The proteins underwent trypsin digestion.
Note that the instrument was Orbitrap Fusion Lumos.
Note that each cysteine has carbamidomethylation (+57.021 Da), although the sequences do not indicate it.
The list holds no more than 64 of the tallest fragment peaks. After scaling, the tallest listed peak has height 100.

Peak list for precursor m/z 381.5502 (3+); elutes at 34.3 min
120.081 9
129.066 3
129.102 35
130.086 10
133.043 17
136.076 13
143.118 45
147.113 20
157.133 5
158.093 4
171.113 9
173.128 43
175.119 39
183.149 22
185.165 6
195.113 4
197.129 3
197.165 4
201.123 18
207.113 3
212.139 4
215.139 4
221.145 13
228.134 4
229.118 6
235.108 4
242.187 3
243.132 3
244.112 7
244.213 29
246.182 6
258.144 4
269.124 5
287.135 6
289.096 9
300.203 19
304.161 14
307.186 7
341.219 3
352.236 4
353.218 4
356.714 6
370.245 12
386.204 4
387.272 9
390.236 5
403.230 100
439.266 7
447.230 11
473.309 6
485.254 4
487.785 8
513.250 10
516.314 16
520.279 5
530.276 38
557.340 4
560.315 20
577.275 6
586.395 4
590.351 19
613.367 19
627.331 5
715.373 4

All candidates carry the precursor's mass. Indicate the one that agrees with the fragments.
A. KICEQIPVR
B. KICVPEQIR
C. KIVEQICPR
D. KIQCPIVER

KIQCPIVER, listed as D. b and y ions that find a matching peak: 2 for A, 2 for B, 2 for C and 10 for D.

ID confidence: confident
Peaks accounted for: 175.119 y1 | 304.161 y2 | 403.230 y3 | 516.314 y4 | 613.367 y5 | 307.186 y5++ | 242.187 b2 | 370.245 b3 | 530.276 b4 | 627.331 b5 | 158.093 y1-NH3 | 287.135 y2-NH3 | 386.204 y3-NH3 | 352.236 b3-H2O | 353.218 b3-NH3 | 513.250 b4-NH3 | 133.043 imm(C(cam))